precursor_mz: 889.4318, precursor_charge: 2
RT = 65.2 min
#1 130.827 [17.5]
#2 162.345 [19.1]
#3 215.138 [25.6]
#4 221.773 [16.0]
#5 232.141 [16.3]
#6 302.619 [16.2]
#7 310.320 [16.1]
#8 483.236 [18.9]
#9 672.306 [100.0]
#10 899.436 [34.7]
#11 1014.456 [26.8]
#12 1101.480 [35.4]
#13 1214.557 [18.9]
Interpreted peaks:
| m/z | ion |
|---|---|
| 215.138 | b2 |
| 232.141 | y2 |
| 672.306 | y6 |
| 899.436 | y9 |
| 1014.456 | y10 |
| 1101.480 | y11 |
| 1214.557 | y12 |
Candidate sequences:
1) TLMFAISDGAVPNNDGR 90%
Elemental formula: C75H120N22O26S
Error: +1.4 ppm
Share of listed intensity explained: 71%
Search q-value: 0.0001
Measured neutral mass: 1776.849 Da
Residues whose order the peaks leave open: T1-L2, M3-A5, G9-V11, P12-D15, G16-R17

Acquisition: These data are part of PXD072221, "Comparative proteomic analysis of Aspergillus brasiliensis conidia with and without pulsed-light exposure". The specimen is from Aspergillus brasiliensis CBS 101740. Shotgun proteomics compared Aspergillus brasiliensis conidia exposed to a high-fluence pulsed-light treatment (xenon lamp) with untreated conidia, to assess molecular alterations such as oxidative damage. Four biological replicates per condition, label-free. Experimental condition: strain: CBS 101740; material: conidia; treatment: untreated control; dose: 0 J/cm2. The sample was digested using trypsin. Run on Q Exactive HF.